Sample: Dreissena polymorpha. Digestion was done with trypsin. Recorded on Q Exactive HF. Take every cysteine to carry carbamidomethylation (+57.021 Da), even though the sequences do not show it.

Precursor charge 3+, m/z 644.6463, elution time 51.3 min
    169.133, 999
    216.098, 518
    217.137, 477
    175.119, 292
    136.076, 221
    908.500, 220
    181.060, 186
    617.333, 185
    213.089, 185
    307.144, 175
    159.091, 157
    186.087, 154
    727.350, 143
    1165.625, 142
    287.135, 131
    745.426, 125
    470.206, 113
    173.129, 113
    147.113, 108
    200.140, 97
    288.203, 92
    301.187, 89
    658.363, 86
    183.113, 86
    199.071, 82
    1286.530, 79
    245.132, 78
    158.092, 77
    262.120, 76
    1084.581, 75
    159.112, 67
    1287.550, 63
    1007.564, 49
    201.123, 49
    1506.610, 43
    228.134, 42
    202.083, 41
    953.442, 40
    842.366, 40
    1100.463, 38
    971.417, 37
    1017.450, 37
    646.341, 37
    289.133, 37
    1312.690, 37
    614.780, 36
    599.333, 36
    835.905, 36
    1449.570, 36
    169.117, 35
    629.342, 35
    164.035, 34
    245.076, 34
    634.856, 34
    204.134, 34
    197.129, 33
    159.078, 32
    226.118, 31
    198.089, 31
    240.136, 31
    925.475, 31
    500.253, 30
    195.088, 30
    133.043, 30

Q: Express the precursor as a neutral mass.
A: 1930.917 Da = 3 × (m/z − 1.00728).

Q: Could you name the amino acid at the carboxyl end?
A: R, that is, arginine.

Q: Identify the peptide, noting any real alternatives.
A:
  FNGGDEFGTVYKSQNLR (prob. 99%)

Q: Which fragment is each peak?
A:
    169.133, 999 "?"
    216.098, 518 "?"
    217.137, 477 "?"
    175.119, 292 "y1"
    136.076, 221 "imm Y"
    908.500, 220 "y7"
    181.060, 186 "?"
    617.333, 185 "y5"
    213.089, 185 "?"
    307.144, 175 "?"
    159.091, 157 "?"
    186.087, 154 "?"
    727.350, 143 "?"
    1165.625, 142 "y10"
    287.135, 131 "?"
    745.426, 125 "y6"
    470.206, 113 "?"
    173.129, 113 "?"
    147.113, 108 "?"
    200.140, 97 "?"
    288.203, 92 "y2"
    301.187, 89 "?"
    658.363, 86 "?"
    183.113, 86 "?"
    199.071, 82 "?"
    1286.530, 79 "?"
    245.132, 78 "?"
    158.092, 77 "y1-17"
    262.120, 76 "b2"
    1084.581, 75 "?"
    159.112, 67 "?"
    1287.550, 63 "?"
    1007.564, 49 "y8"
    201.123, 49 "?"
    1506.610, 43 "?"
    228.134, 42 "?"
    202.083, 41 "?"
    953.442, 40 "?"
    842.366, 40 "?"
    1100.463, 38 "?"
    971.417, 37 "?"
    1017.450, 37 "?"
    646.341, 37 "?"
    289.133, 37 "?"
    1312.690, 37 "y11"
    614.780, 36 "?"
    599.333, 36 "y5-18"
    835.905, 36 "y15^2"
    1449.570, 36 "?"
    169.117, 35 "?"
    629.342, 35 "?"
    164.035, 34 "?"
    245.076, 34 "?"
    634.856, 34 "?"
    204.134, 34 "?"
    197.129, 33 "?"
    159.078, 32 "?"
    226.118, 31 "?"
    198.089, 31 "?"
    240.136, 31 "?"
    925.475, 31 "?"
    500.253, 30 "?"
    195.088, 30 "?"
    133.043, 30 "?"

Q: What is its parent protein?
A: Uncharacterized protein (DPMN_031324, A0A9D4RH80), residues 159 to 175.